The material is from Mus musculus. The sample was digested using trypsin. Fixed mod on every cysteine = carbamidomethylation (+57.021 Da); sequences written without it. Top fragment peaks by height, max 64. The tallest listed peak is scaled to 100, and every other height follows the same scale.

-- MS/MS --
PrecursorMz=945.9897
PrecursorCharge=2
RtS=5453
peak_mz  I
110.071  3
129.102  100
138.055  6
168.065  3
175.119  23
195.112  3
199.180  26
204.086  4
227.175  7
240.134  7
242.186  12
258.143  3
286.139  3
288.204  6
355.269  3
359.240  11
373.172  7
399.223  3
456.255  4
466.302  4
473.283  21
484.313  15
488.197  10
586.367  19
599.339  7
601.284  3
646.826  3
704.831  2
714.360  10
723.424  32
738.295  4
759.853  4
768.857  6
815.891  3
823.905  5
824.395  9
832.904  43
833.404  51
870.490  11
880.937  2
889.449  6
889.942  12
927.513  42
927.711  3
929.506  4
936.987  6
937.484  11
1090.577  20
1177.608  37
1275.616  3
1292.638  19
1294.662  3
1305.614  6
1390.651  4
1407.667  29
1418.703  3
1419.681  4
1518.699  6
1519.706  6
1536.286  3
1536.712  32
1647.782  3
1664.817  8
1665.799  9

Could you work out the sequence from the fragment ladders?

Precursor m/z = 945.9897, charge = 2+, neutral mass = 1889.965 Da.

With water plus a proton (19.018) as the starting point, the y ladder from the C-terminus reads:
y1 175.119: +156.101 = R
y2 288.204: +113.085 = L/I
y3 359.240: +71.036 = A
y4 473.283: +114.043 = N
y5 586.367: +113.084 = L/I
y6 723.424: +137.057 = H
y7 870.490: +147.066 = F
y8 927.513: +57.023 = G
y9 1090.577: +163.064 = Y
y10 1177.608: +87.031 = S
y11 1292.638: +115.030 = D
y12 1407.667: +115.029 = D
y13 1536.712: +129.045 = E
y14 1664.817: +128.105 = K
Subtract the last y ion from the whole peptide (MH+): 226.16 = tentatively L/I + L/I

b series read N-terminus first; origin at a proton (1.007):
b2 227.175: +226.168 = tentatively L/I + L/I
b3 355.269: +128.094 = K
b4 484.313: +129.044 = E
b5 599.339: +115.026 = D
b6 714.360: +115.021 = D
b? 1305.614: +591.254 = residues left unassigned
b? 1418.703: +113.089 = L/I

The steps fix [226.168 Da]KEDDSYGFHLNALR, where a mass stands for residues that they leave open. I and L are not distinguished.

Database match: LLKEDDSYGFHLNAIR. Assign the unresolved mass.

Gap 226.168 -> LL (226.168)
The peptide's calculated mass is 1889.964 Da.

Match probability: 99%
Fragment assignments: 110.071 = imm(H); 175.119 = y1; 199.180 = a2; 227.175 = b2; 240.134 = internal-KE-H2O; 242.186 = internal-LK; 258.143 = internal-KE; 288.204 = y2; 355.269 = b3; 359.240 = y3; 373.172 = internal-KED; 456.255 = y4-NH3; 466.302 = b4-H2O; 473.283 = y4; 484.313 = b4; 488.197 = internal-KEDD; 586.367 = y5; 599.339 = b5; 646.826 = y11++; 714.360 = b6; 723.424 = y6; 759.853 = y13-H2O++; 768.857 = y13++; 823.905 = y14-H2O++; 824.395 = y14-NH3++; 832.904 = y14++; 833.404 = y14++ iso1; 870.490 = y7; 880.937 = y15-NH3++; 889.449 = y15++; 927.513 = y8; 936.987 = precursor-H2O++; 937.484 = precursor-NH3++; 1090.577 = y9; 1177.608 = y10; 1275.616 = y11-NH3; 1292.638 = y11; 1305.614 = b11; 1390.651 = y12-NH3; 1407.667 = y12; 1418.703 = b12; 1518.699 = y13-H2O; 1519.706 = y13-H2O iso1; 1536.712 = y13; 1647.782 = y14-NH3; 1664.817 = y14